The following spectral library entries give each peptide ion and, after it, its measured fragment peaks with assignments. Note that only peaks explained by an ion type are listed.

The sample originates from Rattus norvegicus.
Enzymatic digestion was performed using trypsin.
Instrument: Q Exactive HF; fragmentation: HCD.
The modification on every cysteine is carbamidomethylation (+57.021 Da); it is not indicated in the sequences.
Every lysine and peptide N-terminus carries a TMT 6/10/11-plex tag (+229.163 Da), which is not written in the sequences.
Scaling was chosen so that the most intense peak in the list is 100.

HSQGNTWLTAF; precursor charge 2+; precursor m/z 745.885
```text
'110.0717','17' imm. H
'120.0812','10' imm. F
'145.0975','23' internal TA-28
'155.0820','5' internal TA-18
'159.0921','100' imm. W
'166.0866','31' y(1)
'173.0924','40' internal TA
'197.1294','13' internal LT-18
'215.1396','11' internal LT
'230.1710','17' cleaved tag
'237.1245','19' y(2)
'288.1354','7' internal TW
'367.2304','14' b(1)
'377.1980','19' b(5)(2+)
'383.2093','10' internal TWL-18
'401.2180','7' internal TWL
'418.7149','50' b(6)-18(2+)
'427.7204','64' b(6)(2+)
'454.2619','7' b(2)
'511.7531','26' b(7)-18(2+)
'520.7610','17' b(7)(2+)
'568.2940','7' b(8)-18(2+)
'582.3198','13' b(3)
'618.8232','22' b(9)-18(2+)
'639.3378','7' b(4)
'753.3837','39' b(5)
'826.4345','9' a(6)
'836.4197','30' b(6)-18
'854.4323','69' b(6)
'1012.5190','13' a(7)
'1022.5046','8' b(7)-18
'1040.5083','30' b(7)
'1153.5938','7' b(8)
```
Est. probability: 0.99

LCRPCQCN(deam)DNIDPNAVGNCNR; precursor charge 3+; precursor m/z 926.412
```text
'175.1192','5' y(1)
'230.1706','4' cleaved tag
'330.1961','2' b(3)(2+)
'343.2545','3' b(1)
'501.2323','4' y(9)(2+)
'602.7813','4' b(7)(2+)
'620.2562','10' y(5)
'642.3625','4' b(3)-17
'660.2973','58' b(8)(2+)
'717.8116','25' b(9)(2+)
'719.3266','6' y(6)
'774.8344','8' b(10)(2+)
'790.3602','5' y(7)
'831.3734','5' b(11)(2+)
'879.8856','2' b(12)-18(2+)
'880.3757','5' b(12)-17(2+)
'888.8892','85' b(12)(2+)
'904.4094','2' y(8)
'920.7366','14' precursor-17(3+)
'984.4322','6' y(9)-17
'994.4335','4' b(14)(2+)
'1001.4597','100' y(9)
'1029.9509','3' b(15)(2+)
'1116.4935','7' y(10)
'1343.6161','8' y(12)
'1458.6439','14' y(13)
```
Est. probability: 0.99

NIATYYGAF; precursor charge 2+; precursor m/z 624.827
```text
'120.0813','39' imm. F
'136.0760','100' imm. Y
'166.0866','38' y(1)
'193.0975','2' internal YG-28
'221.0924','10' internal YG
'230.1709','11' cleaved tag
'237.1235','10' y(2)
'292.1287','3' internal YGA
'344.2122','6' b(1)
'384.1563','3' internal YYG
'429.3035','3' a(2)
'457.2976','9' b(2)
'528.3362','14' b(3)
'601.3871','2' a(4)
'611.3718','20' b(4)-18
'629.3837','37' b(4)
'764.4487','7' a(5)
'774.4360','12' b(5)-18
'792.4466','40' b(5)
'927.5187','2' a(6)
'955.5145','6' b(6)
'1012.5318','14' b(7)
'1083.5701','2' b(8)
```
Est. probability: 0.99

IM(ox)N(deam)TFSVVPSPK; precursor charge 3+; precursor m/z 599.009
```text
'120.0811','40' imm. F
'157.0975','16' internal PS-28
'185.0926','20' internal PS
'230.1704','47' cleaved tag
'237.1684','20' y(2)(2+)
'315.2599','7' a(1)
'329.2110','10' y(4)(2+)
'343.2561','11' b(1)
'376.2759','60' y(1)
'473.3296','93' y(2)
'490.2953','5' b(2)
'541.3216','8' b(3)-64
'545.3293','43' y(8)(2+)
'560.3607','16' y(3)
'605.3160','13' b(3)
'639.4036','8' y(4)-18
'657.4153','100' y(4)
'706.3628','22' b(4)
'853.4429','8' b(5)
'922.4582','28' b(6)-18
'940.4666','22' b(6)
'975.5354','6' b(7)-64
'1021.5283','5' b(7)-18
'1039.5258','25' b(7)
'1138.5945','7' b(8)
```
Est. probability: 0.99